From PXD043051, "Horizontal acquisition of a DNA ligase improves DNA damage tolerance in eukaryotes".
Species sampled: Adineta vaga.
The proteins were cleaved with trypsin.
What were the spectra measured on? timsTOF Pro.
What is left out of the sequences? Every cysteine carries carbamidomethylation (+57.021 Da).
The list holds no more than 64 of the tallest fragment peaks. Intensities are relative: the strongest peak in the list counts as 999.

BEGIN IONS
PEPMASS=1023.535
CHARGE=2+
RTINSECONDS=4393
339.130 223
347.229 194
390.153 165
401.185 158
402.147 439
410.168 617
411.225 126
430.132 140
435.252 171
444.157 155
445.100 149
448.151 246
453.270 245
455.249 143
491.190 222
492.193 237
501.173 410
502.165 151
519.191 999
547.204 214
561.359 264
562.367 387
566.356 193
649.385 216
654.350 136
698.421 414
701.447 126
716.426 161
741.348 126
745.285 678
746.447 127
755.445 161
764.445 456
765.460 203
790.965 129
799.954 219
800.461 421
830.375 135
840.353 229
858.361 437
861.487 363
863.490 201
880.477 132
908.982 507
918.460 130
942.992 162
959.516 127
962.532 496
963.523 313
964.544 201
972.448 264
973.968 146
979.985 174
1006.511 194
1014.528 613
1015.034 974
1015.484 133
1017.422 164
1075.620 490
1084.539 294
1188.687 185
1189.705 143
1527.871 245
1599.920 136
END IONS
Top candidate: ETGCAPEILLTYHTILSK
Match confidence: 99%
Lower-ranked matches: none
PTMs: only the fixed ones
Formula: C91H148N22O29S
Calculated monoisotopic mass: 2045.0503 Da
Bonds covered: 10 of 17
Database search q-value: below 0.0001
Order not shown by the fragments: E1-C4, P6-E7, T14-I15, L16-K18
Identified fragments: y3 = 347.229 | int(APEI) = 411.225 | b4-H2O = 430.132 | b4 = 448.151 | int(PEIL) = 453.270 | a5 = 491.190 | b5-H2O = 501.173 | b5 = 519.191 | y5 = 561.359 | int(PEILL) = 566.356 | y6 = 698.421 | b7 = 745.285 | y13-H2O^2 = 755.445 | y13^2 = 764.445 | y14-H2O^2 = 790.965 | y14^2 = 799.954 | y14^2 M+1 = 800.461 | a8 = 830.375 | b8-H2O = 840.353 | b8 = 858.361 | y7 = 861.487 | y8 = 962.532 | prec-H2O^2 = 1014.528 | prec-NH3^2 = 1015.034 | y9 = 1075.620 | b10 = 1084.539 | y10 = 1188.687 | y13 = 1527.871